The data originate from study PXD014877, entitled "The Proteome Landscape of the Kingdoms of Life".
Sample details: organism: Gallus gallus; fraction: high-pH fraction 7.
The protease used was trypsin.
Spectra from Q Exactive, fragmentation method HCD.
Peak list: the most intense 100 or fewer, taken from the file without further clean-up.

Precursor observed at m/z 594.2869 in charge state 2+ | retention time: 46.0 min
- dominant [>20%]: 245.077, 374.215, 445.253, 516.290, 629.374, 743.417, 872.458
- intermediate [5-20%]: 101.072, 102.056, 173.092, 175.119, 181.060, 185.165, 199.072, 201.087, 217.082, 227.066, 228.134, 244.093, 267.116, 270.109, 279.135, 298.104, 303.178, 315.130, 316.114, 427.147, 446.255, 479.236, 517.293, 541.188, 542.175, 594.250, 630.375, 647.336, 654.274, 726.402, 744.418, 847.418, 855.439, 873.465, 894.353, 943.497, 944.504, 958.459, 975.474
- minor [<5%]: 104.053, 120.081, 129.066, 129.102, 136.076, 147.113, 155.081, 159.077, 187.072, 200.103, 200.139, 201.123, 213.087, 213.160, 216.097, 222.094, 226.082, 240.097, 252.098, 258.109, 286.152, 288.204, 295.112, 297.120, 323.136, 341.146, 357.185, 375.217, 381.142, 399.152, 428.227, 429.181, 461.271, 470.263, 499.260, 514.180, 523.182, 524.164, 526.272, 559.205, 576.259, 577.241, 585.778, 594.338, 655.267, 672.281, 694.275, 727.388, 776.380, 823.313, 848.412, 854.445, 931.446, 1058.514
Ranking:
* EDAENLAAAQR (confidence 0.99)
PTMs: none; Mass error: +1.2 ppm; Intensity explained: 72%; Backbone bonds with an ion: 10 of 10; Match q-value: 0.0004; Precursor neutral mass: 1186.559 Da; Stretches of unproven order: none
Interpreted peaks:
- 101.07: Q immonium
- 102.06: a1
- 159.08: internal DA-CO
- 173.09: internal AE-CO
- 175.12: y1
- 187.07: internal DA
- 200.10: internal AQ
- 200.14: internal NL-CO
- 201.09: internal AE
- 216.10: internal EN-CO
- 217.08: a2
- 226.08: internal EN-H2O
- 227.07: b2-H2O
- 228.13: internal NL
- 244.09: internal EN
- 245.08: b2
- 286.15: y2-NH3
- 297.12: internal AEN-H2O
- 298.10: b3-H2O
- 303.18: y2
- 315.13: internal AEN
- 316.11: b3
- 357.19: y3-NH3
- 374.22: y3
- 375.22: y3 13C
- 427.15: b4-H2O
- 428.23: y4-NH3
- 445.25: y4
- 446.26: y4 13C
- 499.26: y5-NH3
- 516.29: y5
- 517.29: y5 13C
- 541.19: b5-H2O
- 542.18: b5-NH3
- 559.21: b5
- 585.78: precursor-NH3^2
- 629.37: y6
- 630.38: y6 13C
- 654.27: b6-H2O
- 672.28: b6
- 743.42: y7
- 744.42: y7 13C
- 854.45: y8-H2O
- 855.44: y8-NH3
- 872.46: y8
- 873.47: y8 13C
- 943.50: y9
- 944.50: y9 13C
- 1058.51: y10
Likely co-fragmented peptide: IVQAEGEATAAK, charge 2, m/z 594.32; its peaks: y1 147.11, b2 213.16, y5 461.27, y7 647.34, y8 776.38, y9 847.42, y10 975.47